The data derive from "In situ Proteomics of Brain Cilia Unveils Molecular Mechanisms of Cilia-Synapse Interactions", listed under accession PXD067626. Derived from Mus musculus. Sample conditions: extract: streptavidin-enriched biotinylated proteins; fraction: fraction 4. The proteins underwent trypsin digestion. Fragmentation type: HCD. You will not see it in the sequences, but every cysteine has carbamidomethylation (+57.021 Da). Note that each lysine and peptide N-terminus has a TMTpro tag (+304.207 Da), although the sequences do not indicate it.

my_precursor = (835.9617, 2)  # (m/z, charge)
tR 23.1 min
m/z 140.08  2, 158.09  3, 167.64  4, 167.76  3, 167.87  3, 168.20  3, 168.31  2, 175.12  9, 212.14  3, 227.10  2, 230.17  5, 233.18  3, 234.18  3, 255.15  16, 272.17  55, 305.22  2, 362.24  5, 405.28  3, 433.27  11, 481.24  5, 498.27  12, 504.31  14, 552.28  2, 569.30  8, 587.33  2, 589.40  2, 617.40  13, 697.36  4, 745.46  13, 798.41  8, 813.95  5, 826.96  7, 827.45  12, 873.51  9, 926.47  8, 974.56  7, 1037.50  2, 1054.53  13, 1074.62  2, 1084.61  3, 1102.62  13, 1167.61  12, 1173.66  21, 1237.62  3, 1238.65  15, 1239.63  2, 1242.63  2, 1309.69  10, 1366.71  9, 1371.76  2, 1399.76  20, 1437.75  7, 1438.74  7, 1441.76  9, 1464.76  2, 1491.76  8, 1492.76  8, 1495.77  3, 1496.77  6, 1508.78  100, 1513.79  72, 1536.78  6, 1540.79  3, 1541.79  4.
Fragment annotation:
y1	175.12
y2	272.17
y4	498.27
y5	569.30
y6	697.36
y7	798.41
y8	926.47
y9	1054.53
y10	1167.61
y11	1238.65
y12	1309.69
b1	362.24
b2	433.27
b3	504.31
b4	617.40
b5	745.46
b6	873.51
b7	974.56
b8	1102.62
b9	1173.66
b11	1399.76
y1-NH3	158.09
y2-NH3	255.15
y4-NH3	481.24
y5-NH3	552.28
y9-NH3	1037.50
b8-H2O	1084.61
a2	405.28
a4	589.40
a8	1074.62
a11	1371.76
p-H2O++	826.96
p-NH3++	827.45
int(PE)	227.10
tag ion	305.22
Matches:
#1 GAALQQTQAPEPR, 99%
Modified residues: only the fixed ones | Formula: C65[13C]7H120N20[15N]2O23 | Matched intensity: 54% | Bond coverage: 11 of 12 | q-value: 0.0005 | Organism: Mus musculus | Order not fixed by the main ion series: P10-E11